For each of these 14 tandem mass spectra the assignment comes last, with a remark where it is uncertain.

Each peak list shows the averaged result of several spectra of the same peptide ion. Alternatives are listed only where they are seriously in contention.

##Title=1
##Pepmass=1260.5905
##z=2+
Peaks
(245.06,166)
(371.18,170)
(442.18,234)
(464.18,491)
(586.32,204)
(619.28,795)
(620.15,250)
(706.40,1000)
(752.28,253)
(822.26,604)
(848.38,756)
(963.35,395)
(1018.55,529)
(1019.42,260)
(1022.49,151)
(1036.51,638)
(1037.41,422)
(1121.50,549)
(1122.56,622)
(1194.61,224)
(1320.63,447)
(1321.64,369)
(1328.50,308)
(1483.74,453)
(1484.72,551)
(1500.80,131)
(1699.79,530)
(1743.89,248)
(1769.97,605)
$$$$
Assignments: y7 (706.40) | y6 (619.28) | y9 (848.38) | b10 (1036.51) | y18 (1769.97) | b8 (822.26) | y15 (1484.72) | y12 (1121.50) | b10-H2O (1018.55) | b4 (464.18) | b10 M+1 (1037.41) | y10 (963.35) | y14 (1321.64) | b12 (1328.50) | y6 M+1 (620.15) | b17 (1743.89) | b14 (1500.80)
Sequence: KYGDESAATLYQ(deam)ATGDAASTTGNVK [99%]
Monoisotopic mass: 2519.1664 Da

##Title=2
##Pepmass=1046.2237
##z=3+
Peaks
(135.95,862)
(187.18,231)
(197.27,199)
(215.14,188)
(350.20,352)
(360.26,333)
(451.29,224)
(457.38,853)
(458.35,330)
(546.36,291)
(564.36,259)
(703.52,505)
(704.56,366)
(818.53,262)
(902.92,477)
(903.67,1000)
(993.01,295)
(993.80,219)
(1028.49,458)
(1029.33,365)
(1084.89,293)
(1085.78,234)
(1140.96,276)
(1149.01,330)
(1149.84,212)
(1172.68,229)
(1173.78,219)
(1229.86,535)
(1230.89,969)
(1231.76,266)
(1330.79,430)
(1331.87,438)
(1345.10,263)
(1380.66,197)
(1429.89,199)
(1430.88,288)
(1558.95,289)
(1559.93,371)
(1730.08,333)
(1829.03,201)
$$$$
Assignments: y24 2+ (1230.89) | y4 (457.38) | y12 (1229.86) | y6 (703.52) | y21 2+ (1028.49) | b26-H2O 2+ (1331.87) | y13 (1330.79) | a3 (350.20) | y3 (360.26) | y4 M+1 (458.35) | y23 2+ (1149.01) | y20 2+ (993.01) | y22 2+ (1084.89) | b5-H2O (546.36) | y15 (1558.95) | y26 2+ (1345.10) | y7 (818.53) | b5 (564.36) | a2 (187.18) | y11 (1172.68) | b2-H2O (197.27) | y14 (1429.89) | y27 2+ or b27-H2O 2+ (1380.66) | b2 (215.14)
Sequence: ITYADLYQ(deam)LAGVVAVEVTGGPTVDFVPGRK [99%]
Monoisotopic mass: 3135.6492 Da

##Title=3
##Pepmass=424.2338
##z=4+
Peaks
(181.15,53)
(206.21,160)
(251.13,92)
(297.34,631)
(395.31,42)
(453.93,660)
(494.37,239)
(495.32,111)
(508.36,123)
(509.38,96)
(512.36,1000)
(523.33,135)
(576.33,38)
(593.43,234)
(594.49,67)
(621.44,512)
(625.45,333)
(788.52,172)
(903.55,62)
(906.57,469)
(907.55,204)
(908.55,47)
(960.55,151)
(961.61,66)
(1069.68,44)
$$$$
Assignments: y4 (512.36) | b8 2+ (453.93) | b5 (621.44) | b8 (906.57) | y5 (625.45) | y4-H2O or a4 (494.37) | a5 (593.43) | b8 M+1 (907.55) | y6 (788.52) | y3 2+ (206.21) | y8 (960.55) | y8 M+1 (961.61) | y7 (903.55) | b9 (1069.68)
Sequence: HRDLVLGDYLTHVR [99%]
Monoisotopic mass: 1692.9060 Da

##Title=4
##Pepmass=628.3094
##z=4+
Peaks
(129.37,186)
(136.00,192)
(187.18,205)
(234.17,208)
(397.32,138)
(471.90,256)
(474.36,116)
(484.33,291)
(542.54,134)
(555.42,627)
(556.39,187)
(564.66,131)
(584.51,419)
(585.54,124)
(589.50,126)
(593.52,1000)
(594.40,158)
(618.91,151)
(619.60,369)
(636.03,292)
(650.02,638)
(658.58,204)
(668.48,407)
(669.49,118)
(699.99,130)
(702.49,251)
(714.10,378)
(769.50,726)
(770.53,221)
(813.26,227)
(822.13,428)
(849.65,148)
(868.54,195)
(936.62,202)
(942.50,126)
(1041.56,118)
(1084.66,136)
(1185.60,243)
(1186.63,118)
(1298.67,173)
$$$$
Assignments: b11 2+ (593.52) | y7 (769.50) | b12 2+ (650.02) | y5 (555.42) | b15 2+ (822.13) | b11-H2O 2+ (584.51) | y6 (668.48) | b13 2+ (714.10) | y4 (484.33) | b8 2+ (471.90) | b11 (1185.60) | y7 M+1 (770.53) | y2 (234.17) | y8 (868.54) | y5 M+1 (556.39) | b12 (1298.67) | y3 (397.32) | y10 (1084.66) | b8 (942.50) | y6 M+1 (669.49) | b11 M+1 (1186.63) | b9 (1041.56)
Sequence: GDHDFRVDVSGLQTDVTLASYSK [99%]
Monoisotopic mass: 2509.2085 Da

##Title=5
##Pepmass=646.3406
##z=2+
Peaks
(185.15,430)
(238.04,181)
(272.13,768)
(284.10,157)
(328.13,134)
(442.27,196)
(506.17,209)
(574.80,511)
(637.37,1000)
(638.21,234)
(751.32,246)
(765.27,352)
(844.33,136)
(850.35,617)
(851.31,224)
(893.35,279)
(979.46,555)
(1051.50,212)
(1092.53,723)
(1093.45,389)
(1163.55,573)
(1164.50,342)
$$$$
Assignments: precursor-H2O 2+ (637.37) | y10 (1092.53) | y8 (850.35) | y11 (1163.55) | y9 (979.46) | y10 M+1 (1093.45) | y11 M+1 (1164.50) | y8 M+1 (851.31) | b4 (442.27) | b8 (844.33)
Sequence: KALESESVDSVK [90%]
Monoisotopic mass: 1290.6667 Da

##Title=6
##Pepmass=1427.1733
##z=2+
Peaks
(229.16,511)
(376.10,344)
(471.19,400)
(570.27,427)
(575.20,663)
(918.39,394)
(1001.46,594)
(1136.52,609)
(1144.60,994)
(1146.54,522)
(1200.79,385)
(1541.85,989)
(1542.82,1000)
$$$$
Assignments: y11 (1136.52)
Sequence: INPIDFENSDGNLC(cam)QANSILSGISM(ox)K [60%]

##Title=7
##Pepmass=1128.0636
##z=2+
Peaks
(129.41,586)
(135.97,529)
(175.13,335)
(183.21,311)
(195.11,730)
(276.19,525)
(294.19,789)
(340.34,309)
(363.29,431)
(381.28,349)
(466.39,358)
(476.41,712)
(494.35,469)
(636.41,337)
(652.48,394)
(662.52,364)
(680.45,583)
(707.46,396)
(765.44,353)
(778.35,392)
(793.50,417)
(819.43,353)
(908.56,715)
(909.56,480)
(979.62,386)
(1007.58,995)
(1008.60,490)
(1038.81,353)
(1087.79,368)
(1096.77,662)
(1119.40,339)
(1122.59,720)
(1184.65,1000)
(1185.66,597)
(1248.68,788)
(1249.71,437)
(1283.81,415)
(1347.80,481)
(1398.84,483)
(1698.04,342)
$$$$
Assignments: b9 (1007.58) | b3 (294.19) | y11 (1248.68) | b2 (195.11) | b8 (908.56) | b5-H2O (476.41) | b6 (680.45) | b3-H2O (276.19) | b9 M+1 (1008.60) | y12 (1347.80) | b5 (494.35) | y11 M+1 (1249.71) | b4-H2O (363.29) | b7 (793.50) | y6 (707.46) | a6 (652.48) | y7 (778.35) | a9 (979.62) | a5 (466.39) | b4 (381.28) | precursor-H2O 2+ (1119.40) | y5 (636.41)
Sequence: HGVSIWIDVPLEMAANDM(ox)LK [99%]
Monoisotopic mass: 2254.1126 Da

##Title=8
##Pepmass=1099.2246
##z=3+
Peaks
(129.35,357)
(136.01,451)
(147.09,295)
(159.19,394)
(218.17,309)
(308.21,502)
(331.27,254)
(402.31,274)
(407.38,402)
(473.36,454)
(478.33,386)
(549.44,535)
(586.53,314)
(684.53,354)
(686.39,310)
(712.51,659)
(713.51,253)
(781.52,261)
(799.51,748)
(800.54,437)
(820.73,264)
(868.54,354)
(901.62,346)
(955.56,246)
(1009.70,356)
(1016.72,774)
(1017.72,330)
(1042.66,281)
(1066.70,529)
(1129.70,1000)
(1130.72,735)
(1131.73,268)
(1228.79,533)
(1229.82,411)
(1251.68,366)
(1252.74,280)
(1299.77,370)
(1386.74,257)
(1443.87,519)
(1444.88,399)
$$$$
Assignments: y11 (1129.70) | y10 (1016.72) | b8 (799.51) | y11 M+1 (1130.72) | b7 (712.51) | b6 (549.44) | y12 (1228.79) | b11 (1066.70) | y15 (1443.87) | b3 (308.21) | y5 (473.36) | immonium Y (136.01) | b8 M+1 (800.54) | y12 M+1 (1229.82) | b4 (407.38) | y15 M+1 (1444.88) | immonium W (159.19) | b5 (478.33) | y13 (1299.77) | b10 (1009.70) | y9 (901.62) | y10 M+1 (1017.72) | y6 (586.53) | y2 (218.17) | y1 (147.09) | y31 3+ (1042.66) | y4 (402.31) | b8-H2O (781.52) | y14 (1386.74) | y3 (331.27) | b7 M+1 (713.51) | b19 2+ (955.56)
Sequence: GIHVAAYSPLGGQ(deam)NWDGQGSAVLDSEVLAAIAK [40%]; or GIHVAAYSPLGGQN(deam)WDGQGSAVLDSEVLAAIAK [35%]; or GIHVAAYSPLGGQNWDGQ(deam)GSAVLDSEVLAAIAK [25%]
Positional isomers that this scan does not fully resolve.

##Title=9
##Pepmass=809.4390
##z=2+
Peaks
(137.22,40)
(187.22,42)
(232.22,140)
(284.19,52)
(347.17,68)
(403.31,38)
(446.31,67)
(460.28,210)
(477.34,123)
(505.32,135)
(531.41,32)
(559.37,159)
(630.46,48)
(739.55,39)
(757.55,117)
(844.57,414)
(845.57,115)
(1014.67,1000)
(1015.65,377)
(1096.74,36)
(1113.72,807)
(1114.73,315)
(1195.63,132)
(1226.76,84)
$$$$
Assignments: y10 (1014.67) | y11 (1113.72) | y8 (844.57) | y10 M+1 (1015.65) | y11 M+1 (1114.73) | y2 (232.22) | b5 (505.32) | a5 (477.34) | y7 (757.55) | y8 M+1 (845.57) | y12 (1226.76) | y7-H2O (739.55) | y11-NH3 (1096.74)
Sequence: GGYNIVGLSQGNLIGR [90%]
Monoisotopic mass: 1616.8635 Da

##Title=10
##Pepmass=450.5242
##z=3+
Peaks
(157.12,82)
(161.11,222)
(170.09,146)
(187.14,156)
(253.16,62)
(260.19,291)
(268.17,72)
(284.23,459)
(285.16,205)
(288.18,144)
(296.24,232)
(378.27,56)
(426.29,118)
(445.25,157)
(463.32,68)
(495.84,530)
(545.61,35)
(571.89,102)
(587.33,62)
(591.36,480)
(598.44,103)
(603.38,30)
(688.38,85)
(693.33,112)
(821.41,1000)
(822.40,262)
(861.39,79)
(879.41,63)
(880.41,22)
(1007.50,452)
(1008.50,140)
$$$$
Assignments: y6 (821.41) | y4 (591.36) | y2 (284.23) | y7 (1007.50) | y6 M+1 (822.40) | y4 2+ (296.24) | y7 M+1 (1008.50) | y3-H2O (426.29) | y9 2+ (598.44) | y5-H2O (688.38)
Sequence: GPSTWDDFC(cam)HK [99%]
Monoisotopic mass: 1348.5506 Da

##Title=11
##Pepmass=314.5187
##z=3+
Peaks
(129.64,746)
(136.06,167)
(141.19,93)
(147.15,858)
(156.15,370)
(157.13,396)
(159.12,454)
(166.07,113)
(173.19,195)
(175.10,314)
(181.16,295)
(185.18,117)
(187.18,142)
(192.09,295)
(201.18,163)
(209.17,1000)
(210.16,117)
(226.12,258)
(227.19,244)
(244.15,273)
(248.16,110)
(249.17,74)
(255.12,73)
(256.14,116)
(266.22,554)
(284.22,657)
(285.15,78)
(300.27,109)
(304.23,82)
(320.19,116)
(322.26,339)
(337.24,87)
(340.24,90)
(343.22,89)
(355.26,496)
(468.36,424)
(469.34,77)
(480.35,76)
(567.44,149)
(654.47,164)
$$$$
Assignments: y1 (147.15) | y2 (284.22) | y2-H2O (266.22) | y3 (355.26) | y4 (468.36) | y4 3+ (157.13) | a2 (173.19) | y6 (654.47) | b2 (201.18) | y5 (567.44) | y7 3+ (248.16) | y3-H2O (337.24) | y4 M+1 (469.34)
Sequence: ISSSVIAHK [99%]
Monoisotopic mass: 940.5342 Da

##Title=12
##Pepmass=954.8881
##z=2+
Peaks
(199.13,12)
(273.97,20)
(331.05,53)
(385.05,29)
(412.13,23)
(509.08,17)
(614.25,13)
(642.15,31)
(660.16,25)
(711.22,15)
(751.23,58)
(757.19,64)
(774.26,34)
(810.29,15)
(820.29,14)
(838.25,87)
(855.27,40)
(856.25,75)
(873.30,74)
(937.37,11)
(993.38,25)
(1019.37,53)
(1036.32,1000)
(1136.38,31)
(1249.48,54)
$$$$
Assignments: y10 (1036.32) | y8 (838.25) | b9-NH3 (856.25) | b9 (873.30) | b8-NH3 (757.19) | y7 (751.23) | y12 (1249.48) | y10-NH3 (1019.37) | b4 (331.05) | b9-H2O (855.27) | b8 (774.26) | b7-H2O (642.15) | b7 (660.16) | b5-H2O (412.13) | y8-H2O (820.29)
Sequence: GSGEVDDNVPTSSGSDDDR [90%]
Monoisotopic mass: 1907.7617 Da

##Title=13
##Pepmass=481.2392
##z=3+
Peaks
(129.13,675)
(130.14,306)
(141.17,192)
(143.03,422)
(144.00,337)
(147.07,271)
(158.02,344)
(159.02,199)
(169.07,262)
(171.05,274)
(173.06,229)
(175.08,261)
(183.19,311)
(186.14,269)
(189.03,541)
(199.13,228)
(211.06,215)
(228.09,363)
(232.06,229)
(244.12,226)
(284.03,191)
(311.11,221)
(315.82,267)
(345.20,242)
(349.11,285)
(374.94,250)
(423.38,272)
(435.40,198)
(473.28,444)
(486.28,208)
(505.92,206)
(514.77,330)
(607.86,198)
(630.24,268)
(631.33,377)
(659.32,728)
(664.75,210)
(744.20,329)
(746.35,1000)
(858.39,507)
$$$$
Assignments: y1-H2O (129.13) | y8 (858.39) | b2 (228.09) | y10 2+ (514.77) | y7 (744.20) | y3 (349.11) | y1 (147.07) | y6 (630.24) | y6 2+ (315.82) | y3 2+ (175.08) | b2-NH3 (211.06) | y13 2+ (664.75) | y4 or y9 2+ (486.28) | y10-H2O 2+ (505.92) | y12 2+ (607.86) | b9 2+ (435.40)
Sequence: INADGLNNGSHTTK [99%]
Monoisotopic mass: 1440.6957 Da

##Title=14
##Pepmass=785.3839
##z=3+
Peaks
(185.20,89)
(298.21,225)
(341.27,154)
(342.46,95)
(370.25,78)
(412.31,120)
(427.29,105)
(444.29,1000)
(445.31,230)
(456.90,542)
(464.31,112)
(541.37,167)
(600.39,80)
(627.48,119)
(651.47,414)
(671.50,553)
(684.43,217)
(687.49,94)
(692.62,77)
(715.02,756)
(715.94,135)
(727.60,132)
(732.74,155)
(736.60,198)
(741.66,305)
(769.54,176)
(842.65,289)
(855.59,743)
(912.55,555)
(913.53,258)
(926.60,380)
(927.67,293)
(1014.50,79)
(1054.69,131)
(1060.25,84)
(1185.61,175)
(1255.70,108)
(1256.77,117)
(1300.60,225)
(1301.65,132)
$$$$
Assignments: y4 (444.29) | b13 2+ (715.02) | y8 (855.59) | b8 (912.55) | y6 or y13 2+ (671.50) | b8 2+ (456.90) | y9 (926.60) | b14-H2O 2+ (741.66) | b16 2+ (842.65) | b8 M+1 (913.53) | y4 M+1 (445.31) | b12 (1300.60) | b6 (684.43) | a7 (769.54) | b11 (1185.61) | y5-NH3 (541.37) | b12 M+1 (1301.65) | y10 (1054.69) | b5 (627.48) | y4-NH3 (427.29) | b20-H2O 2+ (1060.25)
Sequence: HREFGGLDTGDDQAALLNPEAK [90%]
Monoisotopic mass: 2353.1299 Da

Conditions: Biological source: Zea mays. Which fragmentation method? HCD. Expect fragment mass errors of up to 0.5 m/z.